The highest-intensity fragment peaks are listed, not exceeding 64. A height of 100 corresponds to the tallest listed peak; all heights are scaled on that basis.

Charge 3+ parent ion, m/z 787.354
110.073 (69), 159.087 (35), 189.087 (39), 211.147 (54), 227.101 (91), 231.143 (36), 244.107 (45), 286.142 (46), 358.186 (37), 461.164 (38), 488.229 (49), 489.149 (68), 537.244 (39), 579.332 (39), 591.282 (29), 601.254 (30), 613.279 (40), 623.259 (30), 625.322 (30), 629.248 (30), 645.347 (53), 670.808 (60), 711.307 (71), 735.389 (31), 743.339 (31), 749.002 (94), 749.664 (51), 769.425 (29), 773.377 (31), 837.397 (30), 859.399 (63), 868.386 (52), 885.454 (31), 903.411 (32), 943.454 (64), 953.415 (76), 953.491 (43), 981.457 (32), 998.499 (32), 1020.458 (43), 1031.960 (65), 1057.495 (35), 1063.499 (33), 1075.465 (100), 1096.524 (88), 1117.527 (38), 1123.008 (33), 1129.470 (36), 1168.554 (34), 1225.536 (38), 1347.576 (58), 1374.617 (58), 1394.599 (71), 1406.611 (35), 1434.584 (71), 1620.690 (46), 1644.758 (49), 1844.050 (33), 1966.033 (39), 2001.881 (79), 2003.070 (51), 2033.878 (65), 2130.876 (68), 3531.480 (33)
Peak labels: 670.81 [y11^2] | 859.40 [y14^2 +VYD] | 1031.96 [y17^2 +TED] | 1075.47 [y18^2 +S] | 749.66 [y19^3 +P] | 211.15 [b2 +LP] | 1020.46 [b9] | 1644.76 [b14] | 1123.01 [b19^2] | 227.10 [y2-H2O] | 1063.50 [y9-H2O] | 286.14 [int(PST)] | 110.07 [imm H]
Putative IDs:
1. LPSTEDVYDCRVEHWGLDEP | good, 90%
Mods: none; Molecular formula: C103H150N26O36S; Calculated mass: 2359.0427 Da; Share of listed intensity explained: 25%; Protein's organism: Homo sapiens; Neutral mass: 2359.040 Da; Residues the ladder does not order: T4-D6, V7-D9, C10-H14, W15-E19

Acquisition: Sample: Homo sapiens. The sample: run type: fraction series; strain: IHW09093; material: HLA-homozygous B lymphoblastoid cells; medium: RPMI with 15% fetal bovine serum and sodium pyruvate; extract: HLA-DQ-bound peptides (SPVL3 antibody affinity eluate); fraction: RP-HPLC fraction 23. Was there a digestion step? No, the peptides were measured without protease treatment. The mass spectrometer was TripleTOF 5600.